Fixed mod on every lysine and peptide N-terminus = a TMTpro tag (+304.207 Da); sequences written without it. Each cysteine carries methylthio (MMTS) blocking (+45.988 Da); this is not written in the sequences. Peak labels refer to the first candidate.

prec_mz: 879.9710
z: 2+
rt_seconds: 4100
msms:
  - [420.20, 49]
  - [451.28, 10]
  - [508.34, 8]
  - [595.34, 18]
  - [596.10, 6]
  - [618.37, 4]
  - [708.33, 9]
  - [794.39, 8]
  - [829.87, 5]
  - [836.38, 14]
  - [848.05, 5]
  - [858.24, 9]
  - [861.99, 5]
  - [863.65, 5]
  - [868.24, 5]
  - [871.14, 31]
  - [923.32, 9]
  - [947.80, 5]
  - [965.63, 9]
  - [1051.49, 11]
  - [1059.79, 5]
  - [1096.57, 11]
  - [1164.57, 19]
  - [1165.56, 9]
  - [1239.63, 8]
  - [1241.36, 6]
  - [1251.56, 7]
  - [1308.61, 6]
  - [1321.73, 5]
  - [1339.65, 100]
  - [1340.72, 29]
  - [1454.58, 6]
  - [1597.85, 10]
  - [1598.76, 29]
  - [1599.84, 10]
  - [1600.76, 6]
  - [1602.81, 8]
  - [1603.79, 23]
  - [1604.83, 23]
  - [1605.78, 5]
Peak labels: {"y1 +K": 451.28, "y2 +G": 508.34, "y3 +S": 595.34, "y4 +I": 708.33, "y5 +Q": 836.38, "y6 +E": 965.63, "y7 +M": 1096.57, "y9 +GW": 1339.65, "b1 +N(deam)": 420.20, "b4 +GWM": 794.39, "b5 +E": 923.32, "b6 +Q": 1051.49, "b7 +I": 1164.57, "b8 +S": 1251.56, "b9 +G": 1308.61, "y9-18": 1321.73, "precursor-18^2+": 871.14, "b7 M+1": 1165.56, "y9 M+1": 1340.72}
Proposed peptide: N(deam)GWMEQISGK
Assignment confidence: very strong, 98%
Not ruled out: none found
Mods: deamidation on N1 | Theoretical neutral mass: 1757.9268 Da | Precursor mass error: +0.4 ppm | Explained intensity: 66% | Bonds covered: 8 of 9 | Protein: Heterochromatin protein 1-binding protein 3 (HP1BP3, Q5SSJ5) | Location: 394-403 | Taxon: Homo sapiens

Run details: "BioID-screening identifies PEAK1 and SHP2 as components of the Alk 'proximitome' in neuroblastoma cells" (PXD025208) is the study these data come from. This sample is of Homo sapiens origin. The sample: strain: neuroblastoma cell line expressing inducible ALK-BirA*; material: cells; extract: streptavidin pull-down of biotinylated proteins. Enzymatic digestion was performed using trypsin. Instrument: Orbitrap Fusion Lumos, CID. Expect fragment mass errors of up to 0.5 m/z.